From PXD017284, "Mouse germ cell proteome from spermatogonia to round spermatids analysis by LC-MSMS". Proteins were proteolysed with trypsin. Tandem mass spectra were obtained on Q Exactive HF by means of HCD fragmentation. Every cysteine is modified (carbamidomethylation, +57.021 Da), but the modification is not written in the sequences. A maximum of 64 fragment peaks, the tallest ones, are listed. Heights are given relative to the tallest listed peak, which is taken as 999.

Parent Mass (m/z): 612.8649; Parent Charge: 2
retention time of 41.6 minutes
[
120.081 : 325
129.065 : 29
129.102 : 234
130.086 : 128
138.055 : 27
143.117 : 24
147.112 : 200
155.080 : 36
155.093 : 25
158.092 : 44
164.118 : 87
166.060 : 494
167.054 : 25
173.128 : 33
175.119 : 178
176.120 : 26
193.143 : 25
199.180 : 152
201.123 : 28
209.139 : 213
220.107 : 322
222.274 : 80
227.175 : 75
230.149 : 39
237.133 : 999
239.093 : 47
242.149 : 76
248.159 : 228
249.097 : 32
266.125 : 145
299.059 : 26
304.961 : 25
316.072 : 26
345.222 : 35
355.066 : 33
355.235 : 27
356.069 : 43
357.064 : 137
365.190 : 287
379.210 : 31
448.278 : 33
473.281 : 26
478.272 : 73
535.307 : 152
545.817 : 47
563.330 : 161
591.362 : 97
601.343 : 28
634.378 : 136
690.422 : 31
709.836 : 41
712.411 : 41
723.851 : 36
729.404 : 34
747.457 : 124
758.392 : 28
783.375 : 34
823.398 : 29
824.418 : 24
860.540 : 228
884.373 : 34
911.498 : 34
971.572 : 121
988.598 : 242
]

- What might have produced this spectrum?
  #1 VHQLLVSSLTK (near certain)

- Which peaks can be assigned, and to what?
  129.102 -> y1-H2O+; 130.086 -> y1-NH3+; 147.112 -> y1+; 173.128 -> int(SL-CO); 199.180 -> int(LL-CO); 201.123 -> int(SL); 209.139 -> a2+; 227.175 -> int(LL); 230.149 -> y2-H2O+; 237.133 -> b2+; 242.149 -> int(QL); 248.159 -> y2+; 266.125 -> int(HQ); 355.235 -> int(QLL); 365.190 -> b3+; 379.210 -> int(HQL); 448.278 -> y4+; 478.272 -> b4+; 535.307 -> y5+; 563.330 -> y10++; 591.362 -> b5+; 634.378 -> y6+; 690.422 -> b6+; 747.457 -> y7+; 860.540 -> y8+; 971.572 -> y9-NH3+; 988.598 -> y9+

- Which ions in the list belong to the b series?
  b2, b3, b4, b5 and b6.

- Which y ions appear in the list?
  y1, y2, y4, y5, y6, y7, y8, y9 and y10.

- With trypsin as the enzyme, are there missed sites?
  Count: 0.

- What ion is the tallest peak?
  Ion b2+ is the peak at m/z 237.133: the first 2 residues (VH), charge 1+.